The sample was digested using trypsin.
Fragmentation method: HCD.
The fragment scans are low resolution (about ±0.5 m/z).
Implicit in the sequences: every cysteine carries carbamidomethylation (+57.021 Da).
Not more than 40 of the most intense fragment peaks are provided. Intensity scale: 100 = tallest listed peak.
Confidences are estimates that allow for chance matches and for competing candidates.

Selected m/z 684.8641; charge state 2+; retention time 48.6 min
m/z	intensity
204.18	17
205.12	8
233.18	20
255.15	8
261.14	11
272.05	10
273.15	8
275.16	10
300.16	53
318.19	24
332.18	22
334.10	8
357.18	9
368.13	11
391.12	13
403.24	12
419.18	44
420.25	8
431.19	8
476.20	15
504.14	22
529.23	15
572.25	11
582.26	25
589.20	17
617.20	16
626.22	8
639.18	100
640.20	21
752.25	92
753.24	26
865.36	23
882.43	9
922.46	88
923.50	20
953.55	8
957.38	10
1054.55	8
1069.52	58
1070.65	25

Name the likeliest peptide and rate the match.
GEIFGIIGYSGAGK (almost certain, 99%)

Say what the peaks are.
- 204.18: y2
- 275.16: y3
- 332.18: y4
- 419.18: y5
- 582.26: y6
- 639.18: y7
- 752.25: y8
- 865.36: y9
- 922.46: y10
- 1069.52: y11
- 300.16: b3
- 504.14: b5
- 617.20: b6
- 272.05: a3
- 476.20: a5
- 589.20: a6
- 420.25: y5 isotope
- 640.20: y7 isotope
- 753.24: y8 isotope
- 923.50: y10 isotope
- 1070.65: y11 isotope

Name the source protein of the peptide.
Methionine import ATP-binding protein MetN (metN, O32169), residues 31 to 44.

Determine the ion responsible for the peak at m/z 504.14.
The ion b5 gives the peak at m/z 504.14; it corresponds to the first 5 residues (GEIFG), charge 1+.

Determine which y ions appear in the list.
y2, y3, y4, y5, y6, y7, y8, y9, y10 and y11.